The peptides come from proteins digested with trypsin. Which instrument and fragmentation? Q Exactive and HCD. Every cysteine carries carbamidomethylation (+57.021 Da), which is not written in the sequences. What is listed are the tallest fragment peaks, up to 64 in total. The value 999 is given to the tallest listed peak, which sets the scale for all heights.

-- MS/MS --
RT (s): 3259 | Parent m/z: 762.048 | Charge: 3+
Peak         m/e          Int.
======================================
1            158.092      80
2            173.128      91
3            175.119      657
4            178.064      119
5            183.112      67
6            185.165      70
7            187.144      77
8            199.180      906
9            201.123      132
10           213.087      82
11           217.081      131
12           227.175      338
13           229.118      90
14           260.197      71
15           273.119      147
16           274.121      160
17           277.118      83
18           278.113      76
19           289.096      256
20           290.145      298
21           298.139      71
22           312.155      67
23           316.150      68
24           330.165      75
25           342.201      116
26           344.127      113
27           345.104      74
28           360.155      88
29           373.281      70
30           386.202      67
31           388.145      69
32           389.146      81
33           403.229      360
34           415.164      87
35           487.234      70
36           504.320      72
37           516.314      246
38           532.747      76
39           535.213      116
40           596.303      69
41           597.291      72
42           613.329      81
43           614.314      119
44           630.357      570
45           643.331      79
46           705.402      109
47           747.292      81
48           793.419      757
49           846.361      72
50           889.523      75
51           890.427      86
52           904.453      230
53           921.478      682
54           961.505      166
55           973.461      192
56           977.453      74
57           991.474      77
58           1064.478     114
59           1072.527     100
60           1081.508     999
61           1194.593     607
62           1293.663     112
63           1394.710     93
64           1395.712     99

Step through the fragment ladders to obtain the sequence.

Precursor: m/z 762.048; charge: 3+; neutral mass: 2283.122 Da.

Starting from water plus a proton (19.018), the y series reads from the C-terminus:
y1 175.119: +156.101 = R
y2 290.145: +115.026 = D
y3 403.229: +113.084 = L/I
y4 516.314: +113.085 = L/I
y5 630.357: +114.043 = N
y6 793.419: +163.062 = Y
y7 921.478: +128.059 = Q
y8 1081.508: +160.030 = C(+57.02)
y9 1194.593: +113.085 = L/I
y10 1293.663: +99.070 = V
y11 1394.710: +101.047 = T
The whole peptide (MH+) lies 889.42 above the last y ion, matching an unassigned stretch

Starting from a proton (1.007), the b series reads from the N-terminus:
b2 227.175: +226.168 = a mass that would fit L/I + L/I
b3 342.201: +115.026 = D
b 614.314: +272.113 = an unassigned stretch
b 890.427: +276.113 = possibly E + F (order not shown)
b 991.474: +101.047 = T

From these steps alone: <gap 226.168>D<gap 272.113><gap 276.113>TVLCQYNLLDR. Leu and Ile weigh the same, so both are written L.

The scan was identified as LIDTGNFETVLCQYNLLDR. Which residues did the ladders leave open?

LI accounts for the 226.168 gap (calc. 226.168).
TGN accounts for the 272.113 gap (calc. 272.112).
FE accounts for the 276.113 gap (calc. 276.111).
Whole peptide: calculated 2283.121 Da, measured 2283.122.

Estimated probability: 99%
Annotated peaks: y1-NH3 at 158.092, int TV-CO at 173.128, y1 at 175.119, int TV-H2O at 183.112, a2 at 199.180, int TV at 201.123, int DT at 217.081, b2 at 227.175, int ID at 229.118, y2-NH3 at 273.119, int LC at 274.121, int FE at 277.118, int YN at 278.113, int CQ at 289.096, y2 at 290.145, int IDT-H2O at 312.155, int IDT at 330.165, b3 at 342.201, y3-NH3 at 386.202, int DTGN at 388.145, y3 at 403.229, y4 at 516.314, y8-NH3++ at 532.747, b6-H2O at 596.303, b6-NH3 at 597.291, y5-NH3 at 613.329, b6 at 614.314, y5 at 630.357, y6 at 793.419, b8 at 890.427, y7-NH3 at 904.453, y7 at 921.478, b9-H2O at 973.461, b9 at 991.474, y8-NH3 at 1064.478, b10-H2O at 1072.527, y8 at 1081.508, y9 at 1194.593, y10 at 1293.663, y11 at 1394.710, y11 isotope at 1395.712